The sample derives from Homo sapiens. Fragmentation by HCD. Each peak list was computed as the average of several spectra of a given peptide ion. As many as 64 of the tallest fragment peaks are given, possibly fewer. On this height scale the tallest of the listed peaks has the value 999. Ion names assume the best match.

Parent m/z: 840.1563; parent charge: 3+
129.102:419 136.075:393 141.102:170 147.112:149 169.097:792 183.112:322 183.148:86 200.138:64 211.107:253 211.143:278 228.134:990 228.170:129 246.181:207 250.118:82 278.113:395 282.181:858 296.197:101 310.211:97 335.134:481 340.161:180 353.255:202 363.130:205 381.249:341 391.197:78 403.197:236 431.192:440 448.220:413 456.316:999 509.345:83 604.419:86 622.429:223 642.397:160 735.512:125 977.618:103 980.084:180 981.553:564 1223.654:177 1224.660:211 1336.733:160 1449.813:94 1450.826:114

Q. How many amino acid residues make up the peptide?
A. The peptide has 22 residues.

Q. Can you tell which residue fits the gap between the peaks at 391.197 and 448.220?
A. Observed difference: 57.023. Matching residue: glycine (G). Residue mass: 57.021.

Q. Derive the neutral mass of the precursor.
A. Neutral mass = 3 × (m/z − 1.00728) = 2517.447 Da.

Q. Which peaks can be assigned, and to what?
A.
y1-H2O	129.102
imm. Y	136.075
int PA-CO	141.102
y1	147.112
int PA	169.097
int IP-CO	183.148
a2	200.138
b2-NH3	211.107
int IP	211.143
b2	228.134
y2-H2O	228.170
y2	246.181
int NY-CO	250.118
int NY	278.113
int IPA	282.181
int PLV	310.211
int NYG	335.134
int NQP	340.161
int PAIV	381.249
b3	391.197
b4-NH3	431.192
b4	448.220
y4	456.316
int PAIVK	509.345
int PAIVKL	622.429
y5	642.397
y8	981.553
y10	1223.654
y10 M+1	1224.660
y11	1336.733
y12	1449.813
y12 M+1	1450.826

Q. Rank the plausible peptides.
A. LNYGIPAIVKLLNQPNQWPLVK
Match probability: 99%